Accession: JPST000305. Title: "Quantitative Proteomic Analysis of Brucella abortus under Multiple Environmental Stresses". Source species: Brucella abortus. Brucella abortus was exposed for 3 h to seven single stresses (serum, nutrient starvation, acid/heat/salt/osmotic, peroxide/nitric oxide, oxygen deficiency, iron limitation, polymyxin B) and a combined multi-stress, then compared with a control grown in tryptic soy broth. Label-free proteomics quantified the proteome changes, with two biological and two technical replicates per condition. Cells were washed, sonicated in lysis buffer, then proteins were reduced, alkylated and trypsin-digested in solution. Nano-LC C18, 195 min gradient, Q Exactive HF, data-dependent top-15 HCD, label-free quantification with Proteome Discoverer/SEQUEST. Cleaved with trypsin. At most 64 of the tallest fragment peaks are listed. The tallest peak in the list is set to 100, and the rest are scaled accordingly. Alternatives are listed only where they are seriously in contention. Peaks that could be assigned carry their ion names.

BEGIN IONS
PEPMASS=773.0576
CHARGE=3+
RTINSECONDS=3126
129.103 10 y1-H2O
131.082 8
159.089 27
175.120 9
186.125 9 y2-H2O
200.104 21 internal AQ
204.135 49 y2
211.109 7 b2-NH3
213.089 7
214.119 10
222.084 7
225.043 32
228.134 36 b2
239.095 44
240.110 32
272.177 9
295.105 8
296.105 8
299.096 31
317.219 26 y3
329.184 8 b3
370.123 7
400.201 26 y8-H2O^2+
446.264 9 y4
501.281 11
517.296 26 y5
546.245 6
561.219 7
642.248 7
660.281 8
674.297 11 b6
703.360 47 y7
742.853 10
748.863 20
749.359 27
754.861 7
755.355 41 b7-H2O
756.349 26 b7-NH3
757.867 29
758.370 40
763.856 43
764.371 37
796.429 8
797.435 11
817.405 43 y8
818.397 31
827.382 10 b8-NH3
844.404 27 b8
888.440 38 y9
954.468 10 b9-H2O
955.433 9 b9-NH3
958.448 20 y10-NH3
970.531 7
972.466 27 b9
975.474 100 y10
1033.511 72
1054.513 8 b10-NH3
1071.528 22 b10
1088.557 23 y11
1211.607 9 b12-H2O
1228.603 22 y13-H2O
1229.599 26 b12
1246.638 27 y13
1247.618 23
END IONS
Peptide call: INTSEEVAQVGTISANGEAEIGK 99%
Modifications: none
Theoretical neutral mass: 2316.1445 Da
Precursor mass error: +2.8 ppm
Backbone bonds with an ion: 15 of 22
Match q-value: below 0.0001
Source protein: Chaperonin GroEL (groEL, P0CB35)
Location: 138-160
Protein's organism: Brucella abortus
Observed mass: 2316.151 Da